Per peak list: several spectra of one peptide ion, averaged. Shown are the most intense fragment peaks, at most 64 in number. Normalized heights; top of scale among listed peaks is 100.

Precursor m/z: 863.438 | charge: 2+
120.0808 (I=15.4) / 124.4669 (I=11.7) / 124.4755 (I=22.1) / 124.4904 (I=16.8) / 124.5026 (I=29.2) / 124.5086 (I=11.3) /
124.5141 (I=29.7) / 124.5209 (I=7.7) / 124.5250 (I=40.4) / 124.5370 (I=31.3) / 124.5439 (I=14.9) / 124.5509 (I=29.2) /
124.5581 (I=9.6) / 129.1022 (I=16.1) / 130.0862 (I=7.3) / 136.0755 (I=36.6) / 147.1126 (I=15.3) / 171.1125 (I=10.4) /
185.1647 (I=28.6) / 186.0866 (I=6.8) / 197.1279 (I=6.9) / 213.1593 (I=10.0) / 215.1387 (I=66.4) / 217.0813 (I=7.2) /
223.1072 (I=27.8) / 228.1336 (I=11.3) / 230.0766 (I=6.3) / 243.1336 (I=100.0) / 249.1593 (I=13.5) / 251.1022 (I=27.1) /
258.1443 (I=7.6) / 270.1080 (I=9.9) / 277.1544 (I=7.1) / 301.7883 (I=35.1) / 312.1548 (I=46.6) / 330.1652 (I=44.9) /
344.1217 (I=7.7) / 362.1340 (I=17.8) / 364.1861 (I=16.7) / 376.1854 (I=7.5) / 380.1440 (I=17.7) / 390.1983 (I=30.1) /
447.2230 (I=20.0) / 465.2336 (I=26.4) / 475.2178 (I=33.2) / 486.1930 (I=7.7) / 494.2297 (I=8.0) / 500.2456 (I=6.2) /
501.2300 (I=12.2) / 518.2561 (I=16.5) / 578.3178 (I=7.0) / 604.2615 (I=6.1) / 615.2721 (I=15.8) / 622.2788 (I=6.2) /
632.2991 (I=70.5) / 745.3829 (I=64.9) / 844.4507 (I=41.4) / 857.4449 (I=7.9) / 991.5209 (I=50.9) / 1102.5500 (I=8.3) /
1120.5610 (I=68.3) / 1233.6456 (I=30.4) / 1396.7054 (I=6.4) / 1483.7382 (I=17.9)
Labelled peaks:
y1 +K: 147.11
y3 +NE: 390.20
y4 +Q: 518.26
y5 +N: 632.30
y6 +I: 745.38
y7 +V: 844.45
y8 +F: 991.52
y9 +E: 1120.56
y10 +I: 1233.65
y11 +Y: 1396.71
y12 +S: 1483.74
b2 +IE: 243.13
b3 +S: 330.17
y1-18: 129.10
y1-17: 130.09
y2-18: 258.14
y4-18: 500.25
y4-17: 501.23
y5-17: 615.27
y9-18: 1102.55
b3-18: 312.15
b4-18: 475.22
a2: 215.14
internal VI-28: 185.16
internal VI: 213.16
internal ES: 217.08
internal SY-28: 223.11
internal IN: 228.13
internal YI-28: 249.16
internal SY: 251.10
internal YI: 277.15
internal ESY-18: 362.13
internal SYI: 364.19
internal EFV: 376.19
internal ESY: 380.14
internal NQNE: 486.19
immonium F: 120.08
immonium Y: 136.08
Top candidate: IESYIEFVINQNEK
Confidence: almost certain
Mods: none | Chemical formula: C78H120N18O26 | Calculated monoisotopic mass: 1724.8621 Da | Share of listed intensity explained: 71% | Bonds covered: 11 of 13

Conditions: Taxon: Escherichia coli. Fragmentation technique: HCD.